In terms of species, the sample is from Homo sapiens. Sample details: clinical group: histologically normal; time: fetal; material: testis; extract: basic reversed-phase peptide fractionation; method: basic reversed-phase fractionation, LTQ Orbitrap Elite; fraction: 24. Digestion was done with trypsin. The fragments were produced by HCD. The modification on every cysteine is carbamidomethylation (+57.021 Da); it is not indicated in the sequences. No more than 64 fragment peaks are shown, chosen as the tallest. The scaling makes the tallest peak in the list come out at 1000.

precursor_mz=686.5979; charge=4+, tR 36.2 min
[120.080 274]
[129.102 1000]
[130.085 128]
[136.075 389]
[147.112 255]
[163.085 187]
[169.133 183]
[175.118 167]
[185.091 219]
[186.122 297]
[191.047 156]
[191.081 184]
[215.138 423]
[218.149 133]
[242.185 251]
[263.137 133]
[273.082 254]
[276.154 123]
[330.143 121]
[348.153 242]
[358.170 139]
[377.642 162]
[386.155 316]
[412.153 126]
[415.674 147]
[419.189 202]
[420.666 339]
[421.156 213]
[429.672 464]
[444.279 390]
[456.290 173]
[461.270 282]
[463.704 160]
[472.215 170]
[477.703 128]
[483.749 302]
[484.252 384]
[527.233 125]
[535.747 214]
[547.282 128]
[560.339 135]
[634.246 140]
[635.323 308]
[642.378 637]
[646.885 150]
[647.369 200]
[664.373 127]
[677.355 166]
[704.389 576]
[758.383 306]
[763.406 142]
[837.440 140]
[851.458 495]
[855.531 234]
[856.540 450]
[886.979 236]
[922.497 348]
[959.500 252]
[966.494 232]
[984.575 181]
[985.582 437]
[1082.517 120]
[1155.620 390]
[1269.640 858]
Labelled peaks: 120.080 = immonium F | 129.102 = y1-H2O | 130.085 = y1-NH3 | 136.075 = immonium Y | 147.112 = y1 | 185.091 = internal PS | 186.122 = internal KG | 191.047 = b1 | 242.185 = internal LK | 263.137 = internal VY | 276.154 = y2 | 330.143 = internal PSY-H2O | 348.153 = internal PSY | 377.642 = b6-NH3++ | 386.155 = b6++ | 419.189 = internal PSYA | 420.666 = b7-H2O++ | 421.156 = b7-NH3++ | 429.672 = b7++ | 461.270 = y4 | 477.703 = b8-NH3++ | 527.233 = b9-NH3++ | 535.747 = b9++ | 560.339 = y5 | 634.246 = b5 | 635.323 = y12++ | 647.369 = y6 | 704.389 = y7 | 837.440 = y15++ | 851.458 = y8 | 886.979 = y16++ | 922.497 = y9 | 1269.640 = y12
Likeliest peptide: [Carbamyl]-M[Oxidation]EKGEHSIVYLKPSYAFGSVGKEK
Estimated probability: 0.99
Elemental formula: C123H191N31O38S | Calculated mass: 2742.3687 Da | Intensity explained: 56% | Backbone bonds with an ion: 15 of 23 | From protein: Peptidyl-prolyl cis-trans isomerase FKBP4 (FKBP4, Q02790) | Protein positions: 211-234 | Taxon: Homo sapiens | Measured neutral mass: 2742.362 Da | Stretches of unproven order: E2-E5, Y10-K12, P13-Y15, G21-K22